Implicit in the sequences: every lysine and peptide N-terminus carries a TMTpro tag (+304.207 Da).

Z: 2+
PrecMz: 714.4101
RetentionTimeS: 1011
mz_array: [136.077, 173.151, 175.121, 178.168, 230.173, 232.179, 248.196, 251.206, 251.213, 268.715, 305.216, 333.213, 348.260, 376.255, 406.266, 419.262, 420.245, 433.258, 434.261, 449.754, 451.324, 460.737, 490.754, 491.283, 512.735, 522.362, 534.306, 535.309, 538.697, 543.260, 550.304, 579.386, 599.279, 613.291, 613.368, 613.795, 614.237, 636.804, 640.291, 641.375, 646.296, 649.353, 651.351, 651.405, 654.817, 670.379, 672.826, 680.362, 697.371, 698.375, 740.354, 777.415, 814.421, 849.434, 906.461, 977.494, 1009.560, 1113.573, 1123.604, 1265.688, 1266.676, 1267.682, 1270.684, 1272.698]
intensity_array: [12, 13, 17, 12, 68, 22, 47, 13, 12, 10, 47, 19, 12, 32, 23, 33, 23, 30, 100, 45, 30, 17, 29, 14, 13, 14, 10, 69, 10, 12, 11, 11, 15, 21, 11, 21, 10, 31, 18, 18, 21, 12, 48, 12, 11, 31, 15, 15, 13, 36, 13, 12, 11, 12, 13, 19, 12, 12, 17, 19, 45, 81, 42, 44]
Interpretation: NTQEEAK (80%)
Interpreted peaks: 305.216 (tag ion); 419.262 (b1+); 451.324 (y1+); 522.362 (y2+); 651.405 (y3+); 777.415 (b4+); 906.461 (b5+); 977.494 (b6+); 1009.560 (y6+)

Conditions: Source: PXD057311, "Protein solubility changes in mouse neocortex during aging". Material from Mus musculus was analysed. Recorded for this sample: run type: fraction series; material: neocortex; fraction: basic pH fraction 42. The digestion used trypsin. Instrument: Orbitrap Exploris 480 (fragmentation by HCD).